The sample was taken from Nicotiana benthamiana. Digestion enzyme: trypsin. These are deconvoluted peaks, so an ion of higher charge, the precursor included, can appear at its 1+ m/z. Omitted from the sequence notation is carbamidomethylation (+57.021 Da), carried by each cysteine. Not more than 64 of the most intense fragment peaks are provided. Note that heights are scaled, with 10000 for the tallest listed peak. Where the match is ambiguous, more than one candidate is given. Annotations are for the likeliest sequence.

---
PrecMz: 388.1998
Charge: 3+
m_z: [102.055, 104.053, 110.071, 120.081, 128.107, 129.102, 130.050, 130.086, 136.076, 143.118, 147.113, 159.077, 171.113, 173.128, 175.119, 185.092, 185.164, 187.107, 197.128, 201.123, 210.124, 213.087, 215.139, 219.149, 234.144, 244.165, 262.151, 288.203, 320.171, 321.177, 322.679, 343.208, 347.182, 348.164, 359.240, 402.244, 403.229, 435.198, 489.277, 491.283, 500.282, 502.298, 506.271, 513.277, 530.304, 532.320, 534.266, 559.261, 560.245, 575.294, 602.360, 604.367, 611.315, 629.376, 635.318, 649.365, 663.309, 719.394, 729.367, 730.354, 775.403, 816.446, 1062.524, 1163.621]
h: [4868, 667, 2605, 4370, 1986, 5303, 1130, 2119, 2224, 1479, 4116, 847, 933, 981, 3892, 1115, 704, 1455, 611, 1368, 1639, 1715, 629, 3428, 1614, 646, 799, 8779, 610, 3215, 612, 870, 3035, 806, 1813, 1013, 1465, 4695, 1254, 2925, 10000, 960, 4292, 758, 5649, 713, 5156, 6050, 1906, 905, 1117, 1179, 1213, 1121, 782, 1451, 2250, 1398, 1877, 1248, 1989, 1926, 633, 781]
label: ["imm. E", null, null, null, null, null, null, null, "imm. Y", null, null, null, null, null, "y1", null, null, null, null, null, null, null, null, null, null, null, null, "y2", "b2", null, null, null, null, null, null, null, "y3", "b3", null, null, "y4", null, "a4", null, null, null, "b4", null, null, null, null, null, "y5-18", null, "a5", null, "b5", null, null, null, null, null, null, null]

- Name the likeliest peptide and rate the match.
  YRDVEPDIR
Reliability: high
Alternative assignments: none found

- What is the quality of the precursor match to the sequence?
  The m/z should be 388.1999 in theory, so the error is -0.2 ppm.